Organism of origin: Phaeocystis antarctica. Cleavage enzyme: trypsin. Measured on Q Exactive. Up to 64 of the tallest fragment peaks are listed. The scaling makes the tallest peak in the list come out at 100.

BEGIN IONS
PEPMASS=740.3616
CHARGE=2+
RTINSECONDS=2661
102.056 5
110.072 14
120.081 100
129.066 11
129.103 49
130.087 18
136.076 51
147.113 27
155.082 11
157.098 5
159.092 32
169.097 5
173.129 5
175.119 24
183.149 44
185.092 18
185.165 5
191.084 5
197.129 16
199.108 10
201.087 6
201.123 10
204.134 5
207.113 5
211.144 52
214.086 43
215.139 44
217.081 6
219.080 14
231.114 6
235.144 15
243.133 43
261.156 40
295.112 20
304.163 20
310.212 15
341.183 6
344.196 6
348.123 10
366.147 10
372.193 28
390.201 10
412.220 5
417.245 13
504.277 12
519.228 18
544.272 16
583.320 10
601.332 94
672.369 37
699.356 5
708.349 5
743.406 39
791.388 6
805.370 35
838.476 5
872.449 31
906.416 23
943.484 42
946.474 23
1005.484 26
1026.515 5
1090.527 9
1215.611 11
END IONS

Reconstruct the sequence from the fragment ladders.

A neutral mass of 1478.709 Da follows from the precursor at m/z 740.3616 with charge 2+.

y ladder (C-terminus first), start = water + proton (19.018):
y1 147.113: +128.095 = K
y2 204.134: +57.021 = G
y3 261.156: +57.022 = G
y 417.245: +156.089 = a gap (could be R, or G + V, in either order)
y 504.277: +87.032 = S
y 601.332: +97.055 = P
y 672.369: +71.037 = A
y 743.406: +71.037 = A
y 872.449: +129.043 = E
y 943.484: +71.035 = A
y 1090.527: +147.043 = M(+15.99)
What is left from the last y ion to MH+: 389.19 = residues left unassigned

b fragments, read from the N-terminus, starting with one proton (1.007):
b2 243.133: +242.126 = a gap (could be E + L/I, or K + N, in either order)
b3 390.201: +147.068 = F

Partial sequence: {242.126}FM(+15.99)AEAAPS{156.089}GGK.

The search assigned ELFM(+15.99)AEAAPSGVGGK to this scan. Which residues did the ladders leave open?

EL weighs 242.127, for the gap of 242.126.
GV weighs 156.090, for the gap of 156.089.
The whole peptide comes to 1478.708 Da, against 1478.709 measured.

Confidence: 99%
Identified fragments: y1 +K 147.11, y2 +G 204.13, y3 +G 261.16, y5 +GV 417.25, y6 +S 504.28, y7 +P 601.33, y8 +A 672.37, y9 +A 743.41, y10 +E 872.45, y11 +A 943.48, y12 +M(+15.99) 1090.53, b2 +EL 243.13, b3 +F 390.20, y1-H2O 129.10, y1-NH3 130.09, y7-H2O 583.32, y12-CH4SO 1026.52, b3-H2O 372.19, b4-H2O 519.23, b5-CH4SO 544.27, a1 102.06, a2 215.14, GV internal 157.10, AP internal 169.10, PS internal 185.09, M(+15.99)A-CO internal 191.08, AE internal 201.09, M(+15.99)A internal 219.08, FM(+15.99) internal 295.11, PSGV internal 341.18, M(+15.99)AE internal 348.12, FM(+15.99)A internal 366.15, imm(F) 120.08